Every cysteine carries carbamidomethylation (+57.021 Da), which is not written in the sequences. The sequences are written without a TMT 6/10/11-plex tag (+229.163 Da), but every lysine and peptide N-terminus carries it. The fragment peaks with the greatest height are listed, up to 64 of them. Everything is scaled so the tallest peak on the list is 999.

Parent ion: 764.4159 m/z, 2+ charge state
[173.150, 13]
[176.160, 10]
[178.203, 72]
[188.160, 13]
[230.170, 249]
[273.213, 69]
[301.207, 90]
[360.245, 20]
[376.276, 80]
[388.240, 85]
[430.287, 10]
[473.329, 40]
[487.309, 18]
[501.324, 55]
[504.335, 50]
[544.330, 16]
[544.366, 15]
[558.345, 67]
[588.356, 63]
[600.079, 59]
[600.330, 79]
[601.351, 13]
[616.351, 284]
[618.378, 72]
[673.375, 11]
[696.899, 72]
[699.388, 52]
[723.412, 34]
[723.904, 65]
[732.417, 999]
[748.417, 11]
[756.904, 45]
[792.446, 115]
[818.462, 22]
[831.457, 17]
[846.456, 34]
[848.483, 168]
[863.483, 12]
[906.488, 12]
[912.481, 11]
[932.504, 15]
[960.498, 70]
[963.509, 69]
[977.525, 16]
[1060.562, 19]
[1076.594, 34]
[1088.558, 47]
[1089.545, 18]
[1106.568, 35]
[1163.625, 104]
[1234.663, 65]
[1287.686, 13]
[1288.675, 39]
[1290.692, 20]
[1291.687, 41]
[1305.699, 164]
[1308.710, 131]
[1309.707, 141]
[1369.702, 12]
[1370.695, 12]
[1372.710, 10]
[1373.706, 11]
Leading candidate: ASLDM[Oxidation]FNQK
Assignment confidence: near certain
Close rivals: -
Modified residues: oxidation on M5 | Chemical formula: C61[13C]8H112N14[15N]2O20S | Theoretical neutral mass: 1526.8169 Da | Bonds covered: 7 of 8 | From protein: Hydroxymethylglutaryl-CoA synthase, mitochondrial (Hmgcs2, P54869) | Protein's organism: Mus musculus | Precursor neutral mass: 1526.817 Da
Fragment assignments: cleaved tag 230.170, a1 273.213, b1 301.207, a2 360.245, y1 376.276, b2 388.240, a3 473.329, y2-NH3 487.309, b3 501.324, y2 504.335, a4 588.356, y3-NH3 601.351, b4 616.351, y3 618.378, b5-CH4SO 699.388, precursor-CH4SO++ 732.417, y4-NH3 748.417, b6-CH4SO 846.456, y5-CH4SO 848.483, y5 912.481, b7-CH4SO 960.498, y6-CH4SO 963.509, y7-CH4SO 1076.594, b8-CH4SO 1088.558, y8-CH4SO 1163.625

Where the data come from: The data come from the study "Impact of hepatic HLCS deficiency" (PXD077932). This one is from Mus musculus. Sample details: run type: fraction series; material: liver; genotype: Hlcs floxed; time: 24 h fasted; tmt mix: eGFP-injected control and iCre-injected Hlcs liver knockout; fraction: 6. The digest was prepared with trypsin. Instrument and fragmentation method: Orbitrap Fusion Lumos, HCD.